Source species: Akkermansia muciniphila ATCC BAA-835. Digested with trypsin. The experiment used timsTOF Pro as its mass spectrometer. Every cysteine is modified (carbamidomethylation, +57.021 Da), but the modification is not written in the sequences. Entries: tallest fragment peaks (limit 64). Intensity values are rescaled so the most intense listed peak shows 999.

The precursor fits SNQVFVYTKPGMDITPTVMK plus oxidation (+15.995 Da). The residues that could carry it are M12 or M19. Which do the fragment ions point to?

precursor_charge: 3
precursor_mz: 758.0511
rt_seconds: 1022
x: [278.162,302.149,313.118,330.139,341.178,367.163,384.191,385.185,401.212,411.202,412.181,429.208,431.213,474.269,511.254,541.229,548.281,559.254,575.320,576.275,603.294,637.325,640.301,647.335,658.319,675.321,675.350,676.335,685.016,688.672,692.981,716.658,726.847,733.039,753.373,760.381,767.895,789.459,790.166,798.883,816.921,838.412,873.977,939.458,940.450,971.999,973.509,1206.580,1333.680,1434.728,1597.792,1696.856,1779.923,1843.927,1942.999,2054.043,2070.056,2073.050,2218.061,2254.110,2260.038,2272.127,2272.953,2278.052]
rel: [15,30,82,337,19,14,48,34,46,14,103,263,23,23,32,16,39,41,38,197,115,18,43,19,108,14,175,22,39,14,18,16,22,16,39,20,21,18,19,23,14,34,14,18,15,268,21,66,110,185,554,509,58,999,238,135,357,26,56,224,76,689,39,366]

The observation of y5 at 575.320, y7 at 789.459 and b14^2 at 798.883 is consistent with M12 and inconsistent with M19. site: M12 | peptide: SNQVFVYTKPGM[+15.9949]DITPTVMK.

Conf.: 0.98
Matched peaks:
mz,ion
302.149,a3
313.118,b3-NH3
330.139,b3
401.212,a4
411.202,b4-H2O
412.181,b4-NH3
429.208,b4
474.269,QVFV internal
511.254,FVYT internal
548.281,a5
559.254,b5-NH3
575.320,y5
576.275,b5
603.294,y11^2
658.319,b6-NH3
675.350,b6
789.459,y7
798.883,b14^2
838.412,b7
939.458,b8
971.999,y17^2
1333.680,y12
1434.728,y13
1597.792,y14
1696.856,y15
1779.923,y16-CH4SO
1843.927,y16
1942.999,y17
2054.043,y18-NH3
2272.127,parent